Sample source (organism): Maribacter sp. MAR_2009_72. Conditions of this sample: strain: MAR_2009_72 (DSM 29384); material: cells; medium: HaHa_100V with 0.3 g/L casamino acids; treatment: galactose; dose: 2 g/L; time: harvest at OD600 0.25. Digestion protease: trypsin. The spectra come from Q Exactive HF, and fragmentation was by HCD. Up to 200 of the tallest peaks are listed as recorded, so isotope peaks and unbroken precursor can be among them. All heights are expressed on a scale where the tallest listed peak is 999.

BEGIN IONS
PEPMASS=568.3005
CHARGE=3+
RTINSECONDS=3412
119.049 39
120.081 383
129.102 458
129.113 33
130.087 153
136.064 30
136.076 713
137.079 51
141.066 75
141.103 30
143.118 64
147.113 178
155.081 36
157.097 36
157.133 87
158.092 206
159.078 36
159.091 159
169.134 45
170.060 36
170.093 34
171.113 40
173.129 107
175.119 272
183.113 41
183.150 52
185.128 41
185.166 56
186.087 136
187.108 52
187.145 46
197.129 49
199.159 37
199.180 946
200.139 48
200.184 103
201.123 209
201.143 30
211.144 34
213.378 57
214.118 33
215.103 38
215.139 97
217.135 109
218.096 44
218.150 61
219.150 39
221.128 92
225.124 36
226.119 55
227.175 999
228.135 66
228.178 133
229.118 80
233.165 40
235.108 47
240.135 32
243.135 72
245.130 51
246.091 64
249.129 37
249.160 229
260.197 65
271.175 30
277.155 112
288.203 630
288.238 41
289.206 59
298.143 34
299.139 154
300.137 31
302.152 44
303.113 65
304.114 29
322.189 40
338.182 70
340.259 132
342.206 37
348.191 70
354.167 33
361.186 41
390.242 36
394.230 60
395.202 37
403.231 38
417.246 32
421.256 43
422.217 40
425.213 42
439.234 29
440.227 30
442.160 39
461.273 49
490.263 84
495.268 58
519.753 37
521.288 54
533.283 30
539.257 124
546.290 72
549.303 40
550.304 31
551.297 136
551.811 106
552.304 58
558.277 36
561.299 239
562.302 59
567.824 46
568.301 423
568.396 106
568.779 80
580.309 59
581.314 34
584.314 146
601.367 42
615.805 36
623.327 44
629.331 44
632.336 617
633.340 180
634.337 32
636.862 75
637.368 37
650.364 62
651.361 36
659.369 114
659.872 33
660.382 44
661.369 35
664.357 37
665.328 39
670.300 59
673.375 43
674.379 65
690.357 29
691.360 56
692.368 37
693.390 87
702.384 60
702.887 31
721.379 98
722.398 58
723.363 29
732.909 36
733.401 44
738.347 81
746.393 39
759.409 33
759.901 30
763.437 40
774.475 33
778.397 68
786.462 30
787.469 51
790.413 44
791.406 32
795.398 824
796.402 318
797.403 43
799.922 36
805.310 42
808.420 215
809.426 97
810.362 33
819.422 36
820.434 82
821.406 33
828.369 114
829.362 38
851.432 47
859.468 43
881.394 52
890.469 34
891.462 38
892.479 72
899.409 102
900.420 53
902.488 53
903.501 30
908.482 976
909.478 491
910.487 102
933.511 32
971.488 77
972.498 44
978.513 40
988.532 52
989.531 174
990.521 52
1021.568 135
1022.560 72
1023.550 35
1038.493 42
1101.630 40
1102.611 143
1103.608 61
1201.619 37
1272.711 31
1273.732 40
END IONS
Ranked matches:
  IDFVLHSIGM[+15.9949]SVNVR | 0.60
  LDFVLHSIGM[+15.9949]SVNVR | 0.20
Leucine and isoleucine cannot be told apart here.
Assignments for the leading candidate:
mz,ion
175.12,y1
721.38,y6
361.19,y6++
778.40,y7
891.46,y8
978.51,y9
558.28,y10++
664.36,y12++
795.40,y14++
229.12,b2
158.09,y1-NH3
201.12,a2
348.19,a3
568.30,p+++
120.08,imm F
129.11,imm R
Probably mixed in: YYDLLEYR, charge 2, m/z 567.78; its peaks: y2 338.18, b3 442.16, y4 580.31, y5 693.39, y6 808.42, y7 971.49